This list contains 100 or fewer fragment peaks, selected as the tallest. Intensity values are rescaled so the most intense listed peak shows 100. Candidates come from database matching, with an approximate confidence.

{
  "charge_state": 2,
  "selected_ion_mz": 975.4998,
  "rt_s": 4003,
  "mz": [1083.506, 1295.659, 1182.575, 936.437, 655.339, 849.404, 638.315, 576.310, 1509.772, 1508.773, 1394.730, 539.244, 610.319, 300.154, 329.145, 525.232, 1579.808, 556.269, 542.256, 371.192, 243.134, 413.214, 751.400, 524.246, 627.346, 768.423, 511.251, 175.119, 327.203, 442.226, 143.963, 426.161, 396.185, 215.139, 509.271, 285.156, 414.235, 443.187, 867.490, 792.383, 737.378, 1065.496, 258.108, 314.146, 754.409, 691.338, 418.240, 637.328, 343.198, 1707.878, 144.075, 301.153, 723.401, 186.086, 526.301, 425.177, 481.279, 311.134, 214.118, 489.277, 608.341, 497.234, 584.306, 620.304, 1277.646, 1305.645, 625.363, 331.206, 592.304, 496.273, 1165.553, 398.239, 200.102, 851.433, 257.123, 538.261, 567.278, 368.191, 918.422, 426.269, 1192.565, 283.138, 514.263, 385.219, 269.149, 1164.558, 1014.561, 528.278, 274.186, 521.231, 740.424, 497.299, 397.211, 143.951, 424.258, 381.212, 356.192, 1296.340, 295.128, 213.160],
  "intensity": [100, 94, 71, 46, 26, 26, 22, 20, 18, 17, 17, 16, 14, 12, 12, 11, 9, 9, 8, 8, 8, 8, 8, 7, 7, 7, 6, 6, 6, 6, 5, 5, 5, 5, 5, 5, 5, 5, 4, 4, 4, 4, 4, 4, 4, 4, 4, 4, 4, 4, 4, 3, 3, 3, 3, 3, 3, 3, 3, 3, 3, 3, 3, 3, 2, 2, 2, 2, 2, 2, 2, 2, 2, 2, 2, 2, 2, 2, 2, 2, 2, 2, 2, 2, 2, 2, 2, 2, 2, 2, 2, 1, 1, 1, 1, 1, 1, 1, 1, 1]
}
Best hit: IEGAANVLVFSGTDSASGVR [99%]
Modifications: none; Formula: C83H136N24O30; Calculated mass: 1948.9854 Da; Error: -0.2 ppm; Cleavages seen: 18 of 19; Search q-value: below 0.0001; Protein: Malate dehydrogenase (Oxaloacetate-decarboxylating) (NADP(+))., Phosphate acetyltransferase (Pden_2224, A1B472); Protein positions: 690-709; Organism: Paracoccus denitrificans
Fragment ions: 175.119: y1 | 274.186: y2 | 331.206: y3 | 418.240: y4 | 489.277: y5 | 576.310: y6 | 691.338: y7 | 792.383: y8 | 849.404: y9 | 936.437: y10 | 1083.506: y11 | 542.256: y11^2 | 1182.575: y12 | 1295.659: y13 | 1394.730: y14 | 1508.773: y15 | 1579.808: y16 | 1707.878: y18 | 243.134: b2 | 300.154: b3 | 371.192: b4 | 442.226: b5 | 556.269: b6 | 655.339: b7 | 768.423: b8 | 867.490: b9 | 1014.561: b10 | 918.422: y10-H2O | 1065.496: y11-H2O | 1164.558: y12-H2O | 1165.553: y12-NH3 | 1277.646: y13-H2O | 538.261: b6-H2O | 539.244: b6-NH3 | 637.328: b7-H2O | 638.315: b7-NH3 | 751.400: b8-NH3 | 215.139: a2 | 343.198: a4 | 414.235: a5 | 528.278: a6 | 627.346: a7 | 186.086: internal-AN | 200.102: internal-GAA | 213.160: internal-VL | 214.118: internal-NV | 257.123: internal-AAN | 258.108: internal-EGA | 285.156: internal-ANV | 314.146: internal-GAAN | 327.203: internal-NVL | 329.145: internal-EGAA | 356.192: internal-AANV | 398.239: internal-ANVL | 426.269: internal-NVLV | 1509.772: y15 M+1

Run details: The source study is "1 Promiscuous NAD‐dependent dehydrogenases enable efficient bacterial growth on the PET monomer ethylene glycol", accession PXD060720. In terms of species, the sample is from Paracoccus denitrificans SD1. Conditions of this sample: material: cells. The sample was digested using trypsin. Acquisition details: instrument Orbitrap Exploris 480, fragmentation HCD.